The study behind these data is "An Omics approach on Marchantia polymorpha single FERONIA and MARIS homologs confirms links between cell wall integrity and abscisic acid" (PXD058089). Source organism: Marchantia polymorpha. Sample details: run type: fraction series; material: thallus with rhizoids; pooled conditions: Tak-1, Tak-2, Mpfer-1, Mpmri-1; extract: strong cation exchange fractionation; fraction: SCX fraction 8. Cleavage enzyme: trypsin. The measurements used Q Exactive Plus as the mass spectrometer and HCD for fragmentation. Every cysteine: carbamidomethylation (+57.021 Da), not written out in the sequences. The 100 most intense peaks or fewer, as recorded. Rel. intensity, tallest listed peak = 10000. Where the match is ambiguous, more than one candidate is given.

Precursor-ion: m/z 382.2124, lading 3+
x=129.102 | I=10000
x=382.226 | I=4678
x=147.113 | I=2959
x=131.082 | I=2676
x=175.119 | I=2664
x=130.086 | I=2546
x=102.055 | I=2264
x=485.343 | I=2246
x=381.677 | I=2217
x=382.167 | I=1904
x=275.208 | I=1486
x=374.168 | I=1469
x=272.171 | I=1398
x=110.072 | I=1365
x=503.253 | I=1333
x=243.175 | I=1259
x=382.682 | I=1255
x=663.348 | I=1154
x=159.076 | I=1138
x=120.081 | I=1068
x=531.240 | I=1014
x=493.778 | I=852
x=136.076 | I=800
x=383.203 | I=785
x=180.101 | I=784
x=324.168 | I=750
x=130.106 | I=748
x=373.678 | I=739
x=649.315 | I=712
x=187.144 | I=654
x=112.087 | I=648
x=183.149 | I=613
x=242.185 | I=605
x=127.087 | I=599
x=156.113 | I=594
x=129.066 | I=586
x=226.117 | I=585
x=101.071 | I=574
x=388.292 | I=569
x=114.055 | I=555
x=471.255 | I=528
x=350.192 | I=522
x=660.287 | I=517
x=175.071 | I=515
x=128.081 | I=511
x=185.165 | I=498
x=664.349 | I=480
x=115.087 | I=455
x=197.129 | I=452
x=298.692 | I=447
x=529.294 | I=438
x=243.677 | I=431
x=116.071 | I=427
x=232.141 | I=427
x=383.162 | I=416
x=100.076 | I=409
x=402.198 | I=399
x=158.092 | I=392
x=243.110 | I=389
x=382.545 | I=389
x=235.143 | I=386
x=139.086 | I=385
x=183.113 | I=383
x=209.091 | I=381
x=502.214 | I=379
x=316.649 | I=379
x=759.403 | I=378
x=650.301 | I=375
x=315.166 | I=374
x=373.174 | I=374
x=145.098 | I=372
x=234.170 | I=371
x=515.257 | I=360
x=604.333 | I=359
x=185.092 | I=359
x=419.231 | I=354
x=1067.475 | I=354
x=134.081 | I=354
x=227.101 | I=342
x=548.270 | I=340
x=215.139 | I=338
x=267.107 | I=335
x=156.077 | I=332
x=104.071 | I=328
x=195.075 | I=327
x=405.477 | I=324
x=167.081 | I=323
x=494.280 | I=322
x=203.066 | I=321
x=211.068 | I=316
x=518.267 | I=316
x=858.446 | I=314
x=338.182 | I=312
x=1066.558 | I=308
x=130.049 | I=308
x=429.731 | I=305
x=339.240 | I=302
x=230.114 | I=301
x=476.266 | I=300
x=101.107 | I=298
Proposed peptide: SAKDEEPLKK
Reliability: 99%
Other contenders: none
Modified residues: none | Intensity explained: 41% | Protein match: SET domain-containing protein (AXG93_3524s1010, A0A176WTY4) | Protein positions: 94-103 | Stretches of unproven order: none
Ions assigned:
147.113,y1
275.208,y2
388.292,y3
485.343,y4
243.175,y4^2+
858.446,y7
429.731,y7^2+
493.778,y8^2+
529.294,y9^2+
159.076,b2
402.198,b4
531.240,b5
660.287,b6
129.102,y1-18
130.086,y1-17
298.692,y5-18^2+
131.082,a2
315.166,int(AKD)
339.240,int(PLK)
373.174,int(KDE)
502.214,int(KDEE)
101.107,immonium K
102.055,immonium E
130.106,y1-18 13C
243.677,y4^2+ 13C
494.280,y8^2+ 13C